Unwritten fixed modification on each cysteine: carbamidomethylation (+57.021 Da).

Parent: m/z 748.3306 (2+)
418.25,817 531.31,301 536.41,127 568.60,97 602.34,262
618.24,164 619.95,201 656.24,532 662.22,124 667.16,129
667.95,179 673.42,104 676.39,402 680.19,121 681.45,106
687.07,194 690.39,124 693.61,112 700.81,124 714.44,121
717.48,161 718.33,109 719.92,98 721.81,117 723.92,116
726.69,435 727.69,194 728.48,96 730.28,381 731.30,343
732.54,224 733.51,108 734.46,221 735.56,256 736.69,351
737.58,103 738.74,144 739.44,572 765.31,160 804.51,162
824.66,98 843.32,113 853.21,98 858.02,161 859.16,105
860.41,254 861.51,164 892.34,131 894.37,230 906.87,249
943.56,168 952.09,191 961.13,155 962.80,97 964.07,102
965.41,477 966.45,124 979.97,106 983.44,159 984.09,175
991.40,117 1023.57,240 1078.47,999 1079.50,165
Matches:
  (carb)-TLCSMEEAINER, probable, 85%
  none of these, outside chance, 15%
Mods: carbamylation on the N-terminus | Precursor mass error: +1.6 ppm | Bond coverage: 9 of 11 | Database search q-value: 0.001 | Organism: Homo sapiens | Neutral mass: 1494.647 Da | Stretches of unproven order: N10-R12
Peak assignments:
ion	m/z
y3	418.25
y4	531.31
y5	602.34
y7	860.41
y8	991.40
y9	1078.47
y10(2+)	619.95
y11(2+)	676.39
b6	765.31
b7	894.37
b8	965.41
b5-18	618.24
parent-18(2+)	739.44
y7+i	861.51
b8+i	966.45
y9+i	1079.50

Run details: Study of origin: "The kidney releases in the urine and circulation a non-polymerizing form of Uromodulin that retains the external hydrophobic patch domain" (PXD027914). The sample derives from Homo sapiens. Sample details: method: Orbitrap Fusion Lumos, trypsin digest, CID. The protease here was trypsin. The experiment used CID for fragmentation. Expect fragment mass errors of up to 0.5 m/z.